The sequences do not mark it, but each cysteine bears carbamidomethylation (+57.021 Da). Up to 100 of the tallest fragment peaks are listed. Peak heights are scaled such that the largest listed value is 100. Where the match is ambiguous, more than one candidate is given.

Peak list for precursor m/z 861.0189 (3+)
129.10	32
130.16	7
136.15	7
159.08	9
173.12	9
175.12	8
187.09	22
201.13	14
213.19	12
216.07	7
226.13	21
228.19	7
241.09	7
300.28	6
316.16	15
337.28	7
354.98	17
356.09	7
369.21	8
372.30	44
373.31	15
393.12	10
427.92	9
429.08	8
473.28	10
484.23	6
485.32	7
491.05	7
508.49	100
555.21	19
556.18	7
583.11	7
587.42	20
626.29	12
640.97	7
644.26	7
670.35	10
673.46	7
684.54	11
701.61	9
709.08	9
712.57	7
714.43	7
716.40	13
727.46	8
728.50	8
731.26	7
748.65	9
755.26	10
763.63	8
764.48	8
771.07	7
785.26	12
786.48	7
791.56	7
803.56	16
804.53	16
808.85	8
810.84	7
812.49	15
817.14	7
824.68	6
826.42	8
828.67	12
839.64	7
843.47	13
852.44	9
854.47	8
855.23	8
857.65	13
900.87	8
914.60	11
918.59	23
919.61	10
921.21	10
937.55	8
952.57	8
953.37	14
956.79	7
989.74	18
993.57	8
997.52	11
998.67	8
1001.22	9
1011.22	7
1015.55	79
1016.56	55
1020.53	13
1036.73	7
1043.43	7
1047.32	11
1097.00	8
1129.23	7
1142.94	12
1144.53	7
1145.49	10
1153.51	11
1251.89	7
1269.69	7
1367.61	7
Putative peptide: VTPQEEADS(+79.97)DVGEEPDSENTPQK
Probability correct: 95%
Chemical formula: C101H158N27O50P
Precursor error: -1.5 ppm
Share of listed intensity explained: 45%
Protein match: FYVE, RhoGEF and PH domain-containing protein 3 (FGD3, Q5JSP0)
Position in protein: 120-142
Observed mass: 2580.035 Da
Residues the ladder does not order: V1-T2, P3-E5, A7-V11, G12-E13, P21-K23
Peak identities:
129.10	y1-18
173.12	a2
201.13	b2
372.30	y3
373.31	y3+i
473.28	y4
508.49	y9^2
555.21	b5
556.18	b5+i
587.42	y5
626.29	b11^2
670.35	b13-98^2
684.54	b6
716.40	y6
727.46	a7
803.56	y7
828.67	prec-98^3
852.44	b8-18
918.59	y8
919.61	y8+i
997.52	y9-18
998.67	y9-18+i
1015.55	y9
1016.56	y9+i
1144.53	y10

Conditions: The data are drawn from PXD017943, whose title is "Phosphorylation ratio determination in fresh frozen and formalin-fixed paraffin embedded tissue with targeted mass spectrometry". The sample material stems from Homo sapiens. Tandem mass spectra were obtained on Orbitrap Fusion Lumos. Fragments were measured at unit resolution, so match them within 0.5 m/z.